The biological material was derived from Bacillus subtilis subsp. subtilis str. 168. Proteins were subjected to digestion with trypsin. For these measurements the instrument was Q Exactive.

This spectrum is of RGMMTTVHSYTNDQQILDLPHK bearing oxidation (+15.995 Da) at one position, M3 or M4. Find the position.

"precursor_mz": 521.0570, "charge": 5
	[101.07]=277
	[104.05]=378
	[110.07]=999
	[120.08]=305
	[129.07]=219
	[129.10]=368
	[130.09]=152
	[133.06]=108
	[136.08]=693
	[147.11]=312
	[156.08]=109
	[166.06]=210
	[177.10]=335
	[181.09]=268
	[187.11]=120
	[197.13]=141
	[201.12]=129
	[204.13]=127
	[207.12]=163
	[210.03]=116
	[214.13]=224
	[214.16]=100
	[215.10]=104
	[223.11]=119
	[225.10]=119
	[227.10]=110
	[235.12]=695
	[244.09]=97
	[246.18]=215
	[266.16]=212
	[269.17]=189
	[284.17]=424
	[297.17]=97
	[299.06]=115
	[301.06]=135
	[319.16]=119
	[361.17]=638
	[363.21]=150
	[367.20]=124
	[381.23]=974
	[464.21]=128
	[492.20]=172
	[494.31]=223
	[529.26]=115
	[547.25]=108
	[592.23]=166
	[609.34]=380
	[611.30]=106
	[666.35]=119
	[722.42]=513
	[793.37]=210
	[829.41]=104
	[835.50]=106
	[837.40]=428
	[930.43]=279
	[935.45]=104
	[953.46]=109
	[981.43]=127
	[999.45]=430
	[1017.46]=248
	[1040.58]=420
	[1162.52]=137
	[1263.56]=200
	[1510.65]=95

For b3++ at 181.09 and b3 at 361.17, M3 gives a match and placement on M4 gives none. Modification site M3, peptide RGM(ox)MTTVHSYTNDQQILDLPHK.

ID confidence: probable
Interpreted peaks: 110.07 = H immonium | 381.23 = y3 | 235.12 = internal PH | 136.08 = Y immonium | 361.17 = b3 | 722.42 = y6 | 999.45 = b9-H2O | 284.17 = y2 | 609.34 = y5 | 104.05 = M immonium | 129.10 = y1-H2O | 147.11 = y1 | 930.43 = b8 | 101.07 = Q immonium | 181.09 = b3++ | 1017.46 = b9 | 214.13 = b2 | 494.31 = y4 | 266.16 = y2-H2O | 793.37 = b7 | 1263.56 = b11-H2O | 492.20 = b4 | 207.12 = internal PH-CO | 130.09 = y1-NH3 | 363.21 = y3-H2O | 1162.52 = b10-H2O | 201.12 = internal TV | 464.21 = a4 | 225.10 = internal HS | 529.26 = b5-CH4SO | 953.46 = b9-CH4SO | 835.50 = y7 | 244.09 = internal DQ | 297.17 = b3-CH4SO | 1510.65 = b13